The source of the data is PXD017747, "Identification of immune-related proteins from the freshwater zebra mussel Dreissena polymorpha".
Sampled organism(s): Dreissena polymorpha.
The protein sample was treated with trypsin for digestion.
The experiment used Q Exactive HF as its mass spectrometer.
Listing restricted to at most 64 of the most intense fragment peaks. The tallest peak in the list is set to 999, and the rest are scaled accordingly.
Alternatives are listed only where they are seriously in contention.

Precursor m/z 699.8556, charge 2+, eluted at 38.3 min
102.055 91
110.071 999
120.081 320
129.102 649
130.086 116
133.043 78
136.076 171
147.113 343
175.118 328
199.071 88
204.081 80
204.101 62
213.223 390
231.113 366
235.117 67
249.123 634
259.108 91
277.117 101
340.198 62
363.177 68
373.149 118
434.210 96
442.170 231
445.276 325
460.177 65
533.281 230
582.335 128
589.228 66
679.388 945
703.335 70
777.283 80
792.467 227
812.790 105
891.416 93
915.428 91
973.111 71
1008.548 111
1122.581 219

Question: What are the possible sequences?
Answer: EFNSELPHGAAVK
Confidence: confident, 99%

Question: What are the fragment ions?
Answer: {"a1+": 102.055, "Imm-H": 110.071, "Imm-F": 120.081, "y1-H2O+": 129.102, "y1-NH3+": 130.086, "y1+": 147.113, "int PH": 235.117, "a2+": 249.123, "b2-H2O+": 259.108, "b2+": 277.117, "y7++": 340.198, "int PHGA": 363.177, "b3-H2O+": 373.149, "y5+": 445.276, "b4-H2O+": 460.177, "int PHGAAV": 533.281, "y6+": 582.335, "b5-H2O+": 589.228, "y7+": 679.388, "y8+": 792.467, "y10+": 1008.548, "y11+": 1122.581}

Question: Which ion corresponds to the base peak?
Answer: The ion at m/z 110.071 is Imm-H, corresponding to the immonium ion of histidine.

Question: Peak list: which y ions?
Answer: y1, y5, y6, y7, y8, y10 and y11.